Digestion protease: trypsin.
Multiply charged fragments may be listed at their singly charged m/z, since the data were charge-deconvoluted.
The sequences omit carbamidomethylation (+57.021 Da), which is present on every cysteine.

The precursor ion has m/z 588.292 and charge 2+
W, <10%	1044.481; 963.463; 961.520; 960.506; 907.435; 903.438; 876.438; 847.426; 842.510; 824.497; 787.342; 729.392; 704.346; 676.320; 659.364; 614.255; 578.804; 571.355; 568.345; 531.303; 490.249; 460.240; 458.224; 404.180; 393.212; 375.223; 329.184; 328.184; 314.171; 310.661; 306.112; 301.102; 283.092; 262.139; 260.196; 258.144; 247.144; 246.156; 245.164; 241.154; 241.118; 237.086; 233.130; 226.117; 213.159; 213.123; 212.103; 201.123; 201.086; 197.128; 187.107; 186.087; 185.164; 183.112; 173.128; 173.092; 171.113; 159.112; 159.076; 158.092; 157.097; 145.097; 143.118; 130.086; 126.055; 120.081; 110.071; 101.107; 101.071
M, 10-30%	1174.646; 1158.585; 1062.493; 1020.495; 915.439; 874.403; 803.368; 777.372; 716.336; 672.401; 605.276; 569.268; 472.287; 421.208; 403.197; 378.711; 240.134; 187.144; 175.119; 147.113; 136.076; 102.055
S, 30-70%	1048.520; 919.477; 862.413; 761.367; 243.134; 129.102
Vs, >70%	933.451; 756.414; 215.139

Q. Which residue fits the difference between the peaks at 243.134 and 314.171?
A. The observed gap, 71.037, agrees with the residue mass of alanine (A), 71.037.

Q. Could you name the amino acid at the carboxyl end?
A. Lysine [K].

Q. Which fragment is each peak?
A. 147.113 [y1 +K], 262.139 [y2 +D], 375.223 [y3 +L], 490.249 [y4 +D], 605.276 [y5 +D], 704.346 [y6 +V], 761.367 [y7 +G], 862.413 [y8 +T], 933.451 [y9 +A], 1062.493 [y10 +E], 243.134 [b2 +LE], 314.171 [b3 +A], 129.102 [y1-H2O], 130.086 [y1-NH3], 915.439 [y9-H2O], 458.224 [y9-H2O^2], 1044.481 [y10-H2O], 215.139 [a2], 240.134 [internal TGV-H2O], 258.144 [internal TGV], 329.184 [internal ATGV], 101.107 [imm(K)], 102.055 [imm(E)]

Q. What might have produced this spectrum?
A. LEATGVDDLDK [99%]